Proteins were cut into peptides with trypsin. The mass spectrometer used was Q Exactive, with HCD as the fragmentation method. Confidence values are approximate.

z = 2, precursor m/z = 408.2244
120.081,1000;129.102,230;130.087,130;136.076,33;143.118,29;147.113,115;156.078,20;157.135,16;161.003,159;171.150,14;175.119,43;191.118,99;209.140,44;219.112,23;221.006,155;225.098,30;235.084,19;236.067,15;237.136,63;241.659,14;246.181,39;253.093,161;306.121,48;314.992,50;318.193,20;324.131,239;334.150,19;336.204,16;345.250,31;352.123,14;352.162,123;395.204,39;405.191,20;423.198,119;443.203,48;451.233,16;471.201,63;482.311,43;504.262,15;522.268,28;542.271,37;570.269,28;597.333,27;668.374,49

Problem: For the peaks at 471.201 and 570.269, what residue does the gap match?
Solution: The spacing comes out at 99.068. That corresponds to valine (V), residue mass 99.068.

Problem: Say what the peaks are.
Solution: 147.113: y1; 246.181: y2; 345.250: y3; 482.311: y4; 241.659: y4^2+; 597.333: y5; 668.374: y6; 219.112: b2; 471.201: b4; 570.269: b5; 129.102: y1-H2O; 130.087: y1-NH3; 191.118: a2; 443.203: a4; 542.271: a5; 209.140: internal-HV-CO; 225.098: internal-DH-CO; 237.136: internal-HV; 253.093: internal-DH; 324.131: internal-ADH; 336.204: internal-HVV; 352.162: internal-DHV; 423.198: internal-ADHV; 451.233: internal-DHVV; 120.081: immonium F

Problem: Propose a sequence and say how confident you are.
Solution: FADHVVK
Estimated confidence: 99%
Other contenders: none

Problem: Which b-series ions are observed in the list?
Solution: b2, b4 and b5.

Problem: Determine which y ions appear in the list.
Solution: y1, y2, y3, y4, y5 and y6.